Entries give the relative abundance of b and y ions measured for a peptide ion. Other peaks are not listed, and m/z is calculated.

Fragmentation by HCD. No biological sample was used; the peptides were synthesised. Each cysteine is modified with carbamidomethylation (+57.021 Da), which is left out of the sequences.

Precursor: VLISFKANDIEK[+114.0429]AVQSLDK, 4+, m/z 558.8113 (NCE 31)
(147.113, 15) "y1"
(213.160, 100) "b2"
(262.140, 24) "y2"
(326.244, 4) "b3"
(345.195, 2) "y6^2+"
(375.224, 9) "y3"
(462.256, 39) "y4"
(501.783, 42) "y8^2+"
(558.300, 8) "y14^3+"
(566.304, 16) "y9^2+"
(590.314, 53) "y5"
(607.323, 12) "y15^3+"
(615.840, 2) "b11^2+"
(622.846, 14) "y10^2+"
(636.334, 76) "y16^3+"
(674.029, 98) "y17^3+"
(680.359, 5) "y11^2+"
(689.383, 55) "y6"
(711.723, 21) "y18^3+"
(737.381, 5) "y12^2+"
(760.420, 83) "y7"
(772.899, 12) "y13^2+"
(836.947, 17) "y14^2+"
(910.481, 22) "y15^2+"
(953.997, 52) "y16^2+"
(988.546, 6) "b9"
(1002.558, 24) "y8"
(1131.600, 19) "y9"

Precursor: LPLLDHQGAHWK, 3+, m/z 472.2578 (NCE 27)
(147.113, 7) "y1"
(211.144, 19) "b2"
(324.228, 4) "b3"
(333.192, 11) "y2"
(363.688, 3) "y6^2+"
(409.232, 1) "b7^2+"
(432.217, 12) "y7^2+"
(470.251, 4) "y3"
(489.731, 8) "y8^2+"
(541.791, 3) "b10^2+"
(546.273, 33) "y9^2+"
(552.339, 1) "b5"
(598.310, 12) "y5"
(602.815, 60) "y10^2+"
(651.341, 100) "y11^2+"
(689.398, 1) "b6"
(726.368, 4) "y6"
(863.427, 4) "y7"
(978.454, 6) "y8"
(1091.538, 3) "y9"

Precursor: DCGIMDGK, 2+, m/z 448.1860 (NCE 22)
(147.113, 1) "y1"
(204.134, 16) "y2"
(276.065, 40) "b2"
(319.161, 10) "y3"
(333.086, 13) "b3"
(390.673, 12) "y7^2+"
(446.170, 8) "b4"
(450.202, 30) "y4"
(563.286, 9) "y5"
(577.211, 2) "b5"
(620.307, 100) "y6"
(692.238, 2) "b6"

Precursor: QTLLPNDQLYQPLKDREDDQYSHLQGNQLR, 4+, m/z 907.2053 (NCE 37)
(175.119, 38) "y1"
(230.114, 85) "b2"
(288.203, 6) "y2"
(343.198, 64) "b3"
(416.262, 7) "y3"
(456.282, 7) "b4"
(483.267, 11) "y8^2+"
(526.783, 7) "y9^2+"
(530.305, 7) "y4"
(568.264, 32) "y14^3+"
(587.326, 38) "y5"
(608.315, 3) "y10^2+"
(620.298, 4) "y15^3+"
(672.344, 4) "y11^2+"
(715.385, 64) "y6"
(729.858, 10) "y12^2+"
(771.384, 8) "y19^3+"
(782.404, 3) "b7"
(828.469, 50) "y7"
(868.425, 6) "y21^3+"
(906.119, 4) "y22^3+"
(929.943, 38) "y15^2+"
(965.528, 26) "y8"
(987.148, 3) "y24^3+"
(987.457, 21) "y16^2+"
(1025.162, 3) "y25^3+"
(1051.504, 12) "y17^2+"
(1052.560, 38) "y9"
(1057.513, 25) "y26^3+"
(1108.046, 4) "y18^2+"
(1113.539, 3) "b28^3+"
(1156.573, 100) "y19^2+"
(1215.623, 12) "y10"
(1220.602, 25) "y20^2+"
(1287.627, 3) "b21^2+"
(1302.134, 46) "y21^2+"
(1343.682, 43) "y11"
(1358.676, 18) "y22^2+"
(1422.705, 7) "y23^2+"
(1458.708, 19) "y12"
(1480.218, 6) "y24^2+"
(1585.766, 4) "y26^2+"

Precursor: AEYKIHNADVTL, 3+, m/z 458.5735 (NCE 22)
(132.102, 84) "y1"
(201.087, 19) "b2"
(233.150, 18) "y2"
(364.150, 4) "b3"
(428.719, 2) "b7^2+"
(464.238, 5) "b8^2+"
(492.245, 1) "b4"
(521.751, 71) "b9^2+"
(571.285, 86) "b10^2+"
(587.317, 1) "y10^2+"
(621.809, 100) "b11^2+"
(742.388, 2) "b6"
(927.468, 1) "b8"
(1141.564, 1) "b10"

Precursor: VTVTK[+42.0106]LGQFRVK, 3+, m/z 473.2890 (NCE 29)
(147.113, 6) "y1"
(201.123, 35) "b2"
(246.181, 3) "y2"
(367.719, 1) "y6^2+"
(371.229, 8) "b7^2+"
(402.282, 5) "y3"
(424.261, 4) "y7^2+"
(509.314, 22) "y8^2+"
(549.351, 11) "y4"
(559.838, 90) "y9^2+"
(609.372, 100) "y10^2+"
(659.896, 92) "y11^2+"
(677.409, 6) "y5"
(734.431, 51) "y6"
(847.515, 35) "y7"
(1017.620, 9) "y8"
(1118.668, 11) "y9"

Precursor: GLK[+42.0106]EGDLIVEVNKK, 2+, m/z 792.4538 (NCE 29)
(147.113, 8) "y1"
(171.113, 15) "b2"
(275.208, 10) "y2"
(341.218, 93) "b3"
(389.251, 34) "y3"
(470.261, 19) "b4"
(488.319, 26) "y4"
(527.282, 4) "b5"
(557.827, 1) "y10^2+"
(617.362, 40) "y5"
(622.348, 1) "y11^2+"
(642.309, 9) "b6"
(707.401, 100) "y12^2+"
(716.430, 55) "y6"
(755.393, 12) "b7"
(763.943, 6) "y13^2+"
(829.514, 40) "y7"
(868.477, 11) "b8"
(942.598, 31) "y8"
(967.546, 6) "b9"
(1057.625, 14) "y9"
(1096.589, 6) "b10"
(1114.647, 93) "y10"
(1195.657, 2) "b11"
(1243.689, 91) "y11"
(1413.795, 12) "y12"